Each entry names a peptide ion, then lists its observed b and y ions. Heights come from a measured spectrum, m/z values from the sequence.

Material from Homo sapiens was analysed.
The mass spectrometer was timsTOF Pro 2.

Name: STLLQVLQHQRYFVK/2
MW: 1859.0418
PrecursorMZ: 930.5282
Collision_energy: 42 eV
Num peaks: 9
393.25 198 y3
415.26 999 b4
543.31 351 b5
840.47 594 y6
977.53 216 y7
1020.58 540 b9
1105.59 504 y8
1148.64 936 b10
1445.80 270 y11

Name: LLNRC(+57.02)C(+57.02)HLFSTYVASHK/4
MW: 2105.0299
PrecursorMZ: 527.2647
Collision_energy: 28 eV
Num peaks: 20
284.17 172 y2
341.22 141 b3
371.20 126 y3
442.24 701 y4
477.72 999 b7²⁺
497.32 159 b4
520.26 312 y9²⁺
534.27 258 b8²⁺
541.31 490 y5
607.80 441 b9²⁺
651.32 261 b10²⁺
701.84 281 b11²⁺
704.37 230 y6
783.37 203 b12²⁺
805.42 89 y7
817.38 153 b6
832.91 184 b13²⁺
954.44 296 b7
1039.52 190 y9
1067.52 194 b8

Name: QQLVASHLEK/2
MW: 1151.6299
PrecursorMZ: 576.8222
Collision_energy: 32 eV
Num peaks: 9
257.12 457 b2
276.16 424 y2
389.24 504 y3
526.30 325 y4
613.33 52 y5
684.37 999 y6
783.44 561 y7
896.52 320 y8
1024.58 500 y9